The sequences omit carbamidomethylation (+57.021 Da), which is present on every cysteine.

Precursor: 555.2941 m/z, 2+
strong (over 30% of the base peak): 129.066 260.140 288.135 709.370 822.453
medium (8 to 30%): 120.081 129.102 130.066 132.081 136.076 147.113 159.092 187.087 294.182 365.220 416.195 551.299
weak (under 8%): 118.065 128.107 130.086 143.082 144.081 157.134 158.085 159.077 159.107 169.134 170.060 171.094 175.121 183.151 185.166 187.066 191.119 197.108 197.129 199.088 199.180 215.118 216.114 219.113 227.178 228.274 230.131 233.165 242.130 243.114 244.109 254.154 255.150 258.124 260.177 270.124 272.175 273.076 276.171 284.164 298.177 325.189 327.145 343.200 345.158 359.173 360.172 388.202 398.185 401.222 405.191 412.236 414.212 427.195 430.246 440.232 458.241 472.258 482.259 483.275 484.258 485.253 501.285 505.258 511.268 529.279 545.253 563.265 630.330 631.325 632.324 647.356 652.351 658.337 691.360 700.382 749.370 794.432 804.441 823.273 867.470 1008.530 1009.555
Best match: TWLGTWAFK (0.99)
Mods: none | Molecular formula: C56H76N12O12 | Monoisotopic mass: 1108.5706 Da | Error: +2.8 ppm | Measured neutral mass: 1108.574 Da | Order not shown by the fragments: none
Peak assignments:
- 120.081: imm. F
- 129.102: y1-18
- 130.086: y1-17
- 147.113: y1
- 159.077: int. GT
- 159.092: imm. W
- 191.119: int. AF-28
- 219.113: int. AF
- 230.131: int. WA-28
- 258.124: int. WA
- 260.140: a2
- 270.124: b2-18
- 276.171: y2-18
- 288.135: b2
- 294.182: y2
- 327.145: int. GTW-18
- 345.158: int. GTW
- 359.173: int. TWA
- 365.220: y3
- 401.222: b3
- 405.191: int. WAF
- 416.195: int. GTWA
- 430.246: a4
- 440.232: b4-18
- 458.241: b4
- 551.299: y4
- 652.351: y5
- 691.360: y6-18
- 709.370: y6
- 804.441: y7-18
- 822.453: y7
- 1008.530: y8

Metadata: The sample comes from Bombyx mori. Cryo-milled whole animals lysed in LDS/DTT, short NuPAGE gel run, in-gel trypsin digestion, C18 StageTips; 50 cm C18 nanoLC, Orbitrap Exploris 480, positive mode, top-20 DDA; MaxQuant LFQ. Recorded for this sample: material: whole animal; time: pupa, day 3 post-pupation; stage: pupa. The digesting enzyme was trypsin. MS/MS on Orbitrap Exploris 480, fragmentation by HCD.